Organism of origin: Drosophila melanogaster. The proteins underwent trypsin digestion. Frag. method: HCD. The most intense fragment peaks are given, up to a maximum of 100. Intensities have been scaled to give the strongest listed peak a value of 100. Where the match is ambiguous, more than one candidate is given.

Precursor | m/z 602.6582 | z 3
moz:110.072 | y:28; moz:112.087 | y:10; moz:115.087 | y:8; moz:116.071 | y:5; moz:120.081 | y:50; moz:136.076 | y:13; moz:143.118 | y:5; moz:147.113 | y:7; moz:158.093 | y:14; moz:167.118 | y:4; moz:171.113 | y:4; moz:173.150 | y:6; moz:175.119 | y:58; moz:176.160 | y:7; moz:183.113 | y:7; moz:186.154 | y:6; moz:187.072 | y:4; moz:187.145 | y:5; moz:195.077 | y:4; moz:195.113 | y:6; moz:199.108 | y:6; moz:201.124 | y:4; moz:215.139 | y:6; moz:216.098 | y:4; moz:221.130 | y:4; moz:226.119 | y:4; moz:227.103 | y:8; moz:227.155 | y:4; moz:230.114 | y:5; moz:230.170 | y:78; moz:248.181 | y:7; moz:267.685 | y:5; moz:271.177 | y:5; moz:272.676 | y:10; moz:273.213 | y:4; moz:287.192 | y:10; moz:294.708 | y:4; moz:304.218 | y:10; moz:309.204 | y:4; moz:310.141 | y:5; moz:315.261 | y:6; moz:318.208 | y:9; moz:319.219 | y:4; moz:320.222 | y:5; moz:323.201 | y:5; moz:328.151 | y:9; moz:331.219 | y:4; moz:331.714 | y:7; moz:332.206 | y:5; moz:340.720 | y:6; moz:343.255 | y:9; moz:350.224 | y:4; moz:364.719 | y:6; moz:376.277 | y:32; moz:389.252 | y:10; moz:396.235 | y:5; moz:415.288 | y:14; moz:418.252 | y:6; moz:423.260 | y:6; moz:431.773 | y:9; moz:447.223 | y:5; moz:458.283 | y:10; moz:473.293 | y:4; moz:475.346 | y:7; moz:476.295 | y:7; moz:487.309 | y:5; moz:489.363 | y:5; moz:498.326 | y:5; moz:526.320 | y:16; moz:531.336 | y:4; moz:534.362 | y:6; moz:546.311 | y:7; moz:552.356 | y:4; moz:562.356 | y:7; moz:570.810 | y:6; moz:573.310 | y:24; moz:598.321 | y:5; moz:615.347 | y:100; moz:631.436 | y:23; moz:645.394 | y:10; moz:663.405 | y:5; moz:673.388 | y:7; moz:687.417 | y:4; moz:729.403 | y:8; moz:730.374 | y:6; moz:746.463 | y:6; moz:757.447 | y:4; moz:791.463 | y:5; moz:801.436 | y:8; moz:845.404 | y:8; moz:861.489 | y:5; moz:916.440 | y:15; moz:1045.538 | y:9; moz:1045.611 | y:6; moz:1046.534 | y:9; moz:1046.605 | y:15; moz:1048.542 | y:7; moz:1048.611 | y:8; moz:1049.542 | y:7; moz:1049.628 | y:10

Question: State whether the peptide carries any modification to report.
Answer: Yes, this peptide carries a TMT 6/10/11-plex tag on K2.

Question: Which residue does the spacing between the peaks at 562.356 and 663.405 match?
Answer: Difference 101.049, in line with threonine (T) (residue mass 101.048).

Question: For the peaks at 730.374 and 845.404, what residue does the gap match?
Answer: The spacing comes out at 115.030. That corresponds to aspartate (D), residue mass 115.027.

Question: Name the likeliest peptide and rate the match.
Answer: GK[TMT6plex]FTQVADDPETLR
Confidence: 99%

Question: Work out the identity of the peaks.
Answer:
ion	m/z
immonium R-NH3	112.087
immonium F	120.081
y1-NH3+	158.093
y1+	175.119
intact tag	230.170
y2-NH3+	271.177
b3-H2O++	272.676
int. PET-H2O	310.141
b4-H2O++	323.201
int. PET	328.151
b4++	332.206
y3+	389.252
b5++	396.235
b2+	415.288
a3+	534.362
b3+	562.356
y5-NH3+	598.321
y5+	615.347
b4-H2O+	645.394
b4+	663.405
y6+	730.374
b5+	791.463
y7+	845.404
y8+	916.440